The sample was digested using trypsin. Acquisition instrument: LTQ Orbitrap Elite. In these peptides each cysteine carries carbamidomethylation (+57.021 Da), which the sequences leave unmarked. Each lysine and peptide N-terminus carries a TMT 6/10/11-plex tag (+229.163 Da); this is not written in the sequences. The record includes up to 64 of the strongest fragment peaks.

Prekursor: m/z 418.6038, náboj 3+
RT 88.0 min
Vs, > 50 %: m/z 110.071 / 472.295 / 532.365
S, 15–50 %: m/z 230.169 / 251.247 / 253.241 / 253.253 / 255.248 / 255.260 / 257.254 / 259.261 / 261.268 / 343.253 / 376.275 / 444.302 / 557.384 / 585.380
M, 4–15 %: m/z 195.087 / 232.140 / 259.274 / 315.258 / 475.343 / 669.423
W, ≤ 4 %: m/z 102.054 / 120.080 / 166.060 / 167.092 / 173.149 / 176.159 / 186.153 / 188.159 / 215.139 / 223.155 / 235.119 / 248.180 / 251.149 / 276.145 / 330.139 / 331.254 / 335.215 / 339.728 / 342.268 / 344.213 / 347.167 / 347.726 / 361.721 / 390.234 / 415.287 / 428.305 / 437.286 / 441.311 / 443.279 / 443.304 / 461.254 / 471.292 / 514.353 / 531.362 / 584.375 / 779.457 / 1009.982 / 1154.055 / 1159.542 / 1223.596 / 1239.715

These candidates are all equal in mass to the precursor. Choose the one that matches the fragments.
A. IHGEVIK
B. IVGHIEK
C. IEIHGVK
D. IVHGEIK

C, IEIHGVK. b and y ions matched: 2 for A, 2 for B, 11 for C and 2 for D.

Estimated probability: 99%
Assigned peaks: 102.054 -> immonium E; 110.071 -> immonium H; 167.092 -> internal HG-CO; 195.087 -> internal HG; 223.155 -> internal IH-CO; 230.169 -> intact tag; 251.149 -> internal IH; 315.258 -> a1; 335.215 -> y4^2; 343.253 -> b1; 361.721 -> b4^2; 376.275 -> y1; 390.234 -> b5^2; 444.302 -> a2; 472.295 -> b2; 475.343 -> y2; 514.353 -> y3-H2O; 532.365 -> y3; 557.384 -> a3; 585.380 -> b3; 669.423 -> y4; 779.457 -> b5